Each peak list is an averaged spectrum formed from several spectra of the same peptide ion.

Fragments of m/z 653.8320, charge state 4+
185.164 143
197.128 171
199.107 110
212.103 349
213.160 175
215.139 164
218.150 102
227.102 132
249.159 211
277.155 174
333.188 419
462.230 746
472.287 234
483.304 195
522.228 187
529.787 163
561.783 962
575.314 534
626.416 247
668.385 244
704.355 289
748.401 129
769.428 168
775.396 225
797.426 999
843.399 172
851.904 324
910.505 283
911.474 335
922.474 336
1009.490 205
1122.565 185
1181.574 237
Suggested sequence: VRVQGQELPESAHTASFAEIESAR [99%]
Molecular formula: C111H178N34O39 | Intensity explained: 61% | Taxon: Escherichia coli
Matched peaks: int PE-CO at 199.107 | int PE at 227.102 | y3 at 333.188 | y4 at 462.230 | b4 at 483.304 | int PESAH at 522.228 | y5 at 575.314 | b6 at 668.385 | y6 at 704.355 | a7 at 769.428 | y7 at 775.396 | b7 at 797.426 | y16-NH3++ at 843.399 | y16++ at 851.904 | b8 at 910.505 | y8 at 922.474 | y9 at 1009.490 | y11 at 1181.574

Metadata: Organism: Escherichia coli. Fragmentation was carried out by HCD.